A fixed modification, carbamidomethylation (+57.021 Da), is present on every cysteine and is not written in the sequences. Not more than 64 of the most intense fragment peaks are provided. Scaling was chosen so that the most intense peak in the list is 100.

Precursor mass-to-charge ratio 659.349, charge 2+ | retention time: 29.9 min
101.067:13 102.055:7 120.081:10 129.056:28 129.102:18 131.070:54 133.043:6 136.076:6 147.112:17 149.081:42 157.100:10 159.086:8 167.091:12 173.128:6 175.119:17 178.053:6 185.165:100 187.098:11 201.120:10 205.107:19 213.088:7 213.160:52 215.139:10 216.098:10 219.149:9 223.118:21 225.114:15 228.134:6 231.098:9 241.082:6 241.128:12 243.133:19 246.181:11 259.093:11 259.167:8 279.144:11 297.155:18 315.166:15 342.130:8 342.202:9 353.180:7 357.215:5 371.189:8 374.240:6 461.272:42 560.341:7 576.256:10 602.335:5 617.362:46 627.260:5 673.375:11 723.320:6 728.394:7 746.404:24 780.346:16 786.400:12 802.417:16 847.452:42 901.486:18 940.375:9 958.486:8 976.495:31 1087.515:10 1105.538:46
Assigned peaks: 147.112 y1 | 246.181 y2 | 374.240 y3 | 461.272 y4 | 560.341 y5 | 617.362 y6 | 746.404 y7 | 847.452 y8 | 976.495 y9 | 1105.538 y10 | 213.160 b2 | 342.202 b3 | 129.102 y1-H2O | 357.215 y3-NH3 | 728.394 y7-H2O | 958.486 y9-H2O | 185.165 a2 | 213.088 ET-H2O internal | 215.139 LE-CO internal | 216.098 SQ internal | 231.098 ET internal | 241.082 EE-H2O internal | 243.133 LE internal | 259.093 EE internal | 102.055 immonium E
Plausible peptides: {"VLEETEGVSQVK": "99%"}
PTMs: none
Chemical formula: C56H96N14O22
Matched intensity: 52%
Cleavages seen: 10 of 11
Measured neutral mass: 1316.683 Da
Order not shown by the fragments: V1-L2
Probably co-isolated: GGISVVEAANNKR/2 at m/z 657.86, with 175.119 y1 | 228.134 b3 | 315.166 b4 | 602.335 y5 | 673.375 y6 | 802.417 y7 | 901.486 y8

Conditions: Conditions of this sample: organism: Physcomitrella patens. The digesting enzyme was trypsin. For these measurements the instrument was Q Exactive.